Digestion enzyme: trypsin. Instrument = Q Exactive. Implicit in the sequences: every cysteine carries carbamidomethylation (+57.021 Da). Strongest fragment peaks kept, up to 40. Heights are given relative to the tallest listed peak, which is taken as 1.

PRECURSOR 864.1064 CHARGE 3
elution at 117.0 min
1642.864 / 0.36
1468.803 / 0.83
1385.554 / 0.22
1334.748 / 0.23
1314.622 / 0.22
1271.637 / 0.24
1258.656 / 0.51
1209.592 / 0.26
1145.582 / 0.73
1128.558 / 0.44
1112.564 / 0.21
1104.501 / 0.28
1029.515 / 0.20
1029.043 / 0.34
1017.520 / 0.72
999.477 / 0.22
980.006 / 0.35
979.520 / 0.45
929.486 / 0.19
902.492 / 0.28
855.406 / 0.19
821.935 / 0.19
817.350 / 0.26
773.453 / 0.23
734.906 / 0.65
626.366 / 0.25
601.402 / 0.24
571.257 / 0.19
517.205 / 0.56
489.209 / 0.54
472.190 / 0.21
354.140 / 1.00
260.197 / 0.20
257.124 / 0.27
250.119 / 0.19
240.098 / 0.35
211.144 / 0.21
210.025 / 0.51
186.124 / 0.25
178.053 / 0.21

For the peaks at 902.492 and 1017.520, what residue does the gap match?
The gap is 115.028, which matches aspartate (D), residue mass 115.027.

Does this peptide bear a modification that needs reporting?
No reportable modification.

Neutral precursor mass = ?
A neutral mass of 2589.297 Da follows from (m/z − 1.00728) × 3.

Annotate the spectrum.
211.144 internal-PL; 240.098 b2-NH3+; 257.124 b2+; 260.197 y2+; 354.140 b3-NH3+; 517.205 b4-NH3+; 601.402 y5+; 734.906 y13++; 773.453 y7+; 817.350 b7-H2O+; 821.935 y15++; 902.492 y8+; 1017.520 y9+; 1029.043 y19++; 1104.501 b10-H2O+; 1128.558 y10-NH3+; 1145.582 y10+; 1258.656 y11+; 1314.622 b12-H2O+; 1468.803 y13+; 1642.864 y15+

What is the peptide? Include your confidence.
QQNYVSDISSPLIQDEGDNKVLK 0.99

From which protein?
RE23625p (HspB8, Q8IQW5), residues 83 to 105; it is shared, with other genes numbering 2.

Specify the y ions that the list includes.
y2, y5, y7, y8, y9, y10, y11, y13, y15 and y19.

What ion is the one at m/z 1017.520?
m/z 1017.520 is labelled y9+, which refers to the last 9 residues (DEGDNKVLK), charge 1+.